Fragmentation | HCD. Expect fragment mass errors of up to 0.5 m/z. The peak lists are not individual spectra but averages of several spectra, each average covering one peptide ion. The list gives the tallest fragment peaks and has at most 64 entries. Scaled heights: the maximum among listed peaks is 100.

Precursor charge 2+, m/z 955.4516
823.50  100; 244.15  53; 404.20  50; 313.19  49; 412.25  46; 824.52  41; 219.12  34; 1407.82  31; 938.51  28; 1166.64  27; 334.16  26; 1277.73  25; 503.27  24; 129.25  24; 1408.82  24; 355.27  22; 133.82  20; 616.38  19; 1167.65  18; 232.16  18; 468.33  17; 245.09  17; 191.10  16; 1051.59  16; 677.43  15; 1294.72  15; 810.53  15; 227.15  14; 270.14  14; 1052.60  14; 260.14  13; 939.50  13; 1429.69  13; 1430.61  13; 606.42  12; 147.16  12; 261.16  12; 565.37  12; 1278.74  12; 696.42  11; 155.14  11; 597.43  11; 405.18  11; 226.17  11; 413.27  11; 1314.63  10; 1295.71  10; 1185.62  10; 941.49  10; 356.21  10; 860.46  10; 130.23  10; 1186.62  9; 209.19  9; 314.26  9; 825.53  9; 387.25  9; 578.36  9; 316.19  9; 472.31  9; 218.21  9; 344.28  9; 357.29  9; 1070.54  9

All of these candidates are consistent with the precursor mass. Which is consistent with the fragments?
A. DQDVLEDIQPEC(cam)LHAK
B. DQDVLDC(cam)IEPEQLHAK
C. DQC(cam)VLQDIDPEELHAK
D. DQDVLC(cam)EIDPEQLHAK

DQC(cam)VLQDIDPEELHAK, choice C.

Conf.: high
Assignments: 147.16 y1, 218.21 y2, 355.27 y3, 468.33 y4, 597.43 y5, 823.50 y7, 938.51 y8, 1051.59 y9, 1166.64 y10, 1294.72 y11, 1407.82 y12, 244.15 b2, 404.20 b3, 503.27 b4, 616.38 b5, 129.25 y1-18, 226.17 b2-18, 227.15 b2-17, 387.25 b3-17, 1070.54 b9-17, 405.18 b3 isotope, 824.52 y7 isotope, 939.50 y8 isotope, 1052.60 y9 isotope, 1167.65 y10 isotope, 1295.71 y11 isotope, 1408.82 y12 isotope